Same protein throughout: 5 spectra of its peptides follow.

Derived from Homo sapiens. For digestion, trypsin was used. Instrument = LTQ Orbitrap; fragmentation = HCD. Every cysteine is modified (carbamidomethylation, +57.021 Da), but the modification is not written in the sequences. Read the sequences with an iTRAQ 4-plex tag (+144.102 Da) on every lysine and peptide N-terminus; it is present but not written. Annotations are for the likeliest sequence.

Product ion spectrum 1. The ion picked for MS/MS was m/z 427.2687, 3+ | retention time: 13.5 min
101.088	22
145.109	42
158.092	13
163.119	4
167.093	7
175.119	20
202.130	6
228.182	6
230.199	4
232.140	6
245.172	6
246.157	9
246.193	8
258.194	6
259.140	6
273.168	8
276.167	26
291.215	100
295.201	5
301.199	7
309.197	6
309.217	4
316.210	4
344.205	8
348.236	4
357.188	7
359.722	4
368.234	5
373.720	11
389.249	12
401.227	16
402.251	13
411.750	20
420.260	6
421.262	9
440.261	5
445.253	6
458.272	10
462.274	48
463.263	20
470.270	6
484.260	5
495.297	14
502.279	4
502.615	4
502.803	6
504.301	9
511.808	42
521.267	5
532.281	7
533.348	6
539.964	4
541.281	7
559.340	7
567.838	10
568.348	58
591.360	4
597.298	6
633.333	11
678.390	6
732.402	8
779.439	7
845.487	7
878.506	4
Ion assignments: y1 +K (291.215), y3 +GD (463.263), y4^2+ +K (368.234), y5^2+ +S (411.750), y6^2+ +T (462.274), y7^2+ +V (511.808), b1 +L (258.194), b7^2+ (495.297), y3-H2O (445.253), y4-NH3^2+ (359.722), y7-H2O^2+ (502.803), a1 (230.199), p-H2O^3+ (421.262), SKGD internal (532.281), whole tag (145.109)
Candidate peptides:
#1 LVTSKGDK (almost certain, 99%)

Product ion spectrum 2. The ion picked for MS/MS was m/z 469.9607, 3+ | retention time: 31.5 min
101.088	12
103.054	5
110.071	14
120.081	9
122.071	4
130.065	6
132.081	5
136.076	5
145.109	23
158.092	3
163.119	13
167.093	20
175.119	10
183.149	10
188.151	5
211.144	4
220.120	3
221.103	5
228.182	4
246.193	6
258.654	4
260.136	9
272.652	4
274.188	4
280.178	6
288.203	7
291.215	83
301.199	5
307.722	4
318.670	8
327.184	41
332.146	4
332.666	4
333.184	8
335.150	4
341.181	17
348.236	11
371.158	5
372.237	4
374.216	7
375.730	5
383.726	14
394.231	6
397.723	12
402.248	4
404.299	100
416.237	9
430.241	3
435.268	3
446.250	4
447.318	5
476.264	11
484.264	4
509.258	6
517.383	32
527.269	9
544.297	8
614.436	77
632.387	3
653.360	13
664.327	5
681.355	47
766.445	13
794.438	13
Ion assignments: y1 +K (291.215), y2 +I (404.299), y3 +L (517.383), y4 +P (614.436), y4^2+ (307.722), b1 +D (260.136), b2 +R (416.237), b3 +Q (544.297), b3^2+ (272.652), b4 +H (681.355), b4^2+ (341.181), b5 +L (794.438), b5^2+ (397.723), b6^2+ +P (446.250), y1-NH3 (274.188), b3-NH3 (527.269), b4-NH3 (664.327), b4-NH3^2+ (332.666), a4 (653.360), a5 (766.445), LP-CO internal (183.149), LP internal (211.144), QHLP internal (476.264), H immonium (110.071), whole tag (145.109)
Candidate peptides:
#1 DRQHLPLIK (almost certain, 99%)

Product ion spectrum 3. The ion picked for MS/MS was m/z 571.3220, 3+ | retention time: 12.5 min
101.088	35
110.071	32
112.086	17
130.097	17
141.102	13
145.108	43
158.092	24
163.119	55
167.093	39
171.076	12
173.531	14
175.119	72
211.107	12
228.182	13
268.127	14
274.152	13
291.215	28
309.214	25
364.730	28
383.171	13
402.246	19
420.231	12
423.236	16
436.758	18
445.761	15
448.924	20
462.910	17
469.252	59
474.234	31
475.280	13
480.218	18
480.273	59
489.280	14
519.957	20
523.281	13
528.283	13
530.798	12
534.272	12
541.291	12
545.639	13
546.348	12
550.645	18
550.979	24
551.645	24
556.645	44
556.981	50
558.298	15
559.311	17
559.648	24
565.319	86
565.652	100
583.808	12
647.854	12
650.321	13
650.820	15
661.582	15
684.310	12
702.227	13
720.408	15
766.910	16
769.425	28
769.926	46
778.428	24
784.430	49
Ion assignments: y1 +R (175.119), y10^2+ (534.272), y11^2+ +V (583.808), b1 +E (274.152), b2 +K (546.348), b6^2+ (445.761), b7^2+ +S (489.280), b12^2+ (769.425), y1-NH3 (158.092), b4-H2O^2+ (364.730), b6-H2O^2+ (436.758), b7-H2O^2+ (480.273), b8-H2O^2+ (530.798), p-H2O^3+ (565.319), p-NH3^3+ (565.652), R-NH3 immonium (112.086), whole tag (145.108), b12^2+ 13C (769.926)
Candidate peptides:
#1 EKVTSGSTTTTRR (almost certain, 99%)

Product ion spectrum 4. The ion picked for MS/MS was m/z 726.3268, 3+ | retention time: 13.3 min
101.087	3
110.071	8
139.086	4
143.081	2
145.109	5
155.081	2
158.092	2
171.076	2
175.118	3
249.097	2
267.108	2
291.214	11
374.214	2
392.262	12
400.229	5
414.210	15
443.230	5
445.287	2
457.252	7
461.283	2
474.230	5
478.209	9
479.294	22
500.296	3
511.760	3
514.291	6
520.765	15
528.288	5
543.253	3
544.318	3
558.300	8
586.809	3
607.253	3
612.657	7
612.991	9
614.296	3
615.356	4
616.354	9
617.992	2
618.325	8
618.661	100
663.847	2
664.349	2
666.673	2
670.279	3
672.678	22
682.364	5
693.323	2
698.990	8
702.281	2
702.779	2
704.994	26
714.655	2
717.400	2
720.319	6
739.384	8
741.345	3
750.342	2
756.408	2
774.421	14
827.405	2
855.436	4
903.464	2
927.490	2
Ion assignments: y1 +K (291.214), y2 +T (392.262), y3 +S (479.294), y4 +H (616.354), y5 +T (717.400), y6 +G (774.421), y7 +E (903.464), y8^2+ +H (520.765), y13^2+ (750.342), b3 +M[Oxidation]AD (478.209), b4 +E (607.253), b12^2+ (702.281), y3-H2O (461.283), y6-H2O (756.408), y7-H2O^2+ (443.230), y8-H2O^2+ (511.760), y13-H2O^2+ (741.345), b3-CH4SO (414.210), b4-CH4SO (543.253), p-CH4SO^3+ (704.994), p-H2O^3+ (720.319), H immonium (110.071), whole tag (145.109), b12^2+ 13C (702.779)
Candidate peptides:
#1 M[Oxidation]ADEAGSEADHEGTHSTK (almost certain, 99%)

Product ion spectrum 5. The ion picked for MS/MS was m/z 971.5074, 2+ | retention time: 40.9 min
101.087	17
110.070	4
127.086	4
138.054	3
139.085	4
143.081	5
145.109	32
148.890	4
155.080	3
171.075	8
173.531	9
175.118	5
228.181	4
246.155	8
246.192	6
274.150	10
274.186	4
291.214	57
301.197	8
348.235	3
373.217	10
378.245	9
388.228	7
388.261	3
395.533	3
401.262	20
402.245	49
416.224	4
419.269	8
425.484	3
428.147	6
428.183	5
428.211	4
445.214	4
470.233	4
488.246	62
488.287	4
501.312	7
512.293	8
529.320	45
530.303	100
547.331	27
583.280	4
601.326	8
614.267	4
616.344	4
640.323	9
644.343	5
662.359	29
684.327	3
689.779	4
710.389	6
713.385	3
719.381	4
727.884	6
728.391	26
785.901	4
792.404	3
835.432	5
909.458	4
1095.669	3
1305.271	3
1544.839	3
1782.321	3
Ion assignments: y1 +K (291.214), y2 +Q (419.269), y3 +Q (547.331), y4 +D (662.359), y9^2+ (727.884), b1 +E (274.150), b2 +V (373.217), b3 +D (488.246), b4 +L (601.326), y1-NH3 (274.186), y2-H2O (401.262), y2-NH3 (402.245), y3-H2O (529.320), y3-NH3 (530.303), y4-H2O (644.343), b3-H2O (470.233), a1 (246.155), KD internal (388.228), DLK internal (501.312), whole tag (145.109)
Candidate peptides:
#1 EVDLKDYEDQQK (almost certain, 99%)

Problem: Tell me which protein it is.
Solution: Fibrinogen alpha chain (FGA, P02671).

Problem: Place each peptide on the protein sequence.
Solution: EVDLKDYEDQQK (191-202), DRQHLPLIK (217-225), LVTSKGDK (433-440), EKVTSGSTTTTRR (447-459), MADEAGSEADHEGTHSTK (603-620).

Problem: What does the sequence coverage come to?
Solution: 7% of the protein: 60 of 866 residues.